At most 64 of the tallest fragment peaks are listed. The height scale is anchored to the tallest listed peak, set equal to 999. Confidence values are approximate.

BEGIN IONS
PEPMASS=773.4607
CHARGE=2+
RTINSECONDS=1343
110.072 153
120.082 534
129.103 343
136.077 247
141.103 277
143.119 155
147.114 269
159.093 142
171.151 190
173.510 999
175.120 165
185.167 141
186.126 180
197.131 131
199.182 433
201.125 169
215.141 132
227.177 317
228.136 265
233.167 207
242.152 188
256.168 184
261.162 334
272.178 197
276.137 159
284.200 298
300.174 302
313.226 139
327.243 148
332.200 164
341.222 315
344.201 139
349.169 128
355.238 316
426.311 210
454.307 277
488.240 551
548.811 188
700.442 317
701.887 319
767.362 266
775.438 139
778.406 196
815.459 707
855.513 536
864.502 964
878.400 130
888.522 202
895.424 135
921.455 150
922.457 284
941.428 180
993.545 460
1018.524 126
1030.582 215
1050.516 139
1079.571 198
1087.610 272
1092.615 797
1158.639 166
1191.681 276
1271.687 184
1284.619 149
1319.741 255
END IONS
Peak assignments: y1 +K at 147.114, y8 at 864.502, y9 +E at 993.545, y10 +V at 1092.615, y11 +V at 1191.681, y13 +GA at 1319.741, b2 +LL at 227.177, b3 +G at 284.200, b4 +A at 355.238, b5 +V at 454.307, y1-H2O at 129.103, a2 at 199.182, a4 at 327.243, a5 at 426.311, internal GAV at 228.136, internal LGA at 242.152, internal LGAV at 341.222, H immonium at 110.072
Suggested sequence: LLGAVVEPLADIAHK (prob. 0.99)
Mods: none
Chemical formula: C71H120N18O20
Theoretical neutral mass: 1544.8926 Da
Mass error: +9.2 ppm
Share of listed intensity explained: 36%
Backbone bonds with an ion: 7 of 14
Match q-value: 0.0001
Protein match: Acetyl-CoA carboxylase (ACC1, Q00955)
Position in protein: 899-913
Species: Saccharomyces cerevisiae
Order not shown by the fragments: P8-H14

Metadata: Species sampled: Saccharomyces cerevisiae. The sample: method: nano C18 LC, Orbitrap Fusion DDA, label-free. Protease used: trypsin. The spectra were recorded with HCD fragmentation.